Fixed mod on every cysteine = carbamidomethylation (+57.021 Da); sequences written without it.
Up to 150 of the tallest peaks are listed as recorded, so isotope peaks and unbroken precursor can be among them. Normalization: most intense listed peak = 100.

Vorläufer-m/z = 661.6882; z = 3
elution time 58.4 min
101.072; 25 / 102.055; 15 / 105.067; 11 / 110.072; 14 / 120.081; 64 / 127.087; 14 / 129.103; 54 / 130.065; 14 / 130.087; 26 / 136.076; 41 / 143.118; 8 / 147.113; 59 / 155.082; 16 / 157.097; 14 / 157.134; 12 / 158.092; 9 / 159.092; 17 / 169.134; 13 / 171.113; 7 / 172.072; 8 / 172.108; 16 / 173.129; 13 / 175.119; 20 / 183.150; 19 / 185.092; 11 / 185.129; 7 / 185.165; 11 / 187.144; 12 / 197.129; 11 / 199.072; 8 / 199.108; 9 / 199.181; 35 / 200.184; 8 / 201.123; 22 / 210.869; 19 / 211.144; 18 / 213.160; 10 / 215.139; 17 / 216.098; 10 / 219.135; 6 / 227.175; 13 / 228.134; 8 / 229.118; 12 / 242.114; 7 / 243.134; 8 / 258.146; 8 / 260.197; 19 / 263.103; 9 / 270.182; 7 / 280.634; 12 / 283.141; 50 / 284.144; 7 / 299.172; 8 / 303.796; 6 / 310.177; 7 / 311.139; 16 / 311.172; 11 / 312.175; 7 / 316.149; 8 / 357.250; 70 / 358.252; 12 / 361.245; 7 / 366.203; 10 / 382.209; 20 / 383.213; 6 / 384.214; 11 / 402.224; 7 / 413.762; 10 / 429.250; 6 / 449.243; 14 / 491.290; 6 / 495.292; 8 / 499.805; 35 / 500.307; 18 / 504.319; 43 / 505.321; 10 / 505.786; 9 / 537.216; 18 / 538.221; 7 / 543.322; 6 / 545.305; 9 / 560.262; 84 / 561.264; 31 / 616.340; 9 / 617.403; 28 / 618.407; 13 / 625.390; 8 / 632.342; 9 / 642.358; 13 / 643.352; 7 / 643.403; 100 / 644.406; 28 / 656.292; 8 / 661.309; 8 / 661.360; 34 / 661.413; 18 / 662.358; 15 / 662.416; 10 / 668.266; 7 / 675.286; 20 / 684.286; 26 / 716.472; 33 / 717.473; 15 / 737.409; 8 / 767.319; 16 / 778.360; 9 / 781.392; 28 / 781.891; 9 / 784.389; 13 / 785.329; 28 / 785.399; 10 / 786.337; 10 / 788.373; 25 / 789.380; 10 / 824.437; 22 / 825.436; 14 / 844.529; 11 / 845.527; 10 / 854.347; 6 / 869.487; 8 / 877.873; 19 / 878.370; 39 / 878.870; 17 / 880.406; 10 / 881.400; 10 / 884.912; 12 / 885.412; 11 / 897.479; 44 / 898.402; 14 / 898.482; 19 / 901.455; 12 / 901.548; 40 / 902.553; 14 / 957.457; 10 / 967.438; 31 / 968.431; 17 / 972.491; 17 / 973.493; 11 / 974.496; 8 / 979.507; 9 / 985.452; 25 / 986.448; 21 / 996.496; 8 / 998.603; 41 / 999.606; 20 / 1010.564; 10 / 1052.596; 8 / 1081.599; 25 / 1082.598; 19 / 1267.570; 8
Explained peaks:
immonium Q 101.072
immonium H 110.072
immonium F 120.081
y1-H2O+ 129.103
y1-NH3+ 130.087
y1+ 147.113
b2+ 172.072
int. SPG 242.114
y2+ 260.197
int. PGQ 283.141
int. PGQ iso1 284.144
y3+ 357.250
y3+ iso1 358.252
int. PGQV 382.209
int. PGQV iso1 383.213
int. FTIS 449.243
y9-NH3++ 491.290
int. PGQVI 495.292
y9++ 499.805
y9++ iso1 500.307
y4+ 504.319
y4+ iso1 505.321
b5+ 537.216
b5+ iso1 538.221
y10++ 543.322
y5+ 617.403
y5+ iso1 618.407
int. PGQVIF 642.358
a6+ 656.292
b6+ 684.286
y6+ 716.472
y6+ iso1 717.473
b7-H2O+ 767.319
b7+ 785.329
b7+ iso1 786.337
y7+ 844.529
y7+ iso1 845.527
b8-H2O+ 880.406
y8+ 901.548
y8+ iso1 902.553
a9+ 957.457
b9-H2O+ 967.438
b9+ 985.452
b9+ iso1 986.448
y9+ 998.603
y9+ iso1 999.606
Likeliest peptide: GNNNHFTISPGQVIFPIK (99%)
Mods: none; Theoretical neutral mass: 1982.0374 Da; Share of listed intensity explained: 40%; Cleavages seen: 14 of 17; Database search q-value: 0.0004; From protein: Uncharacterized protein LOC116306284 isoform X1 (LOC116306284, A0A6P8IXN3); Residues: 208-225; Neutral mass: 1982.043 Da

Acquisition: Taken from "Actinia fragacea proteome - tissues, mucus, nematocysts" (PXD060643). The sample was obtained from Actinia fragacea. Experimental condition: extract: SDT buffer protein extract, trypsin digest. Proteins were digested with trypsin. Data were collected with HCD fragmentation on Q Exactive HF.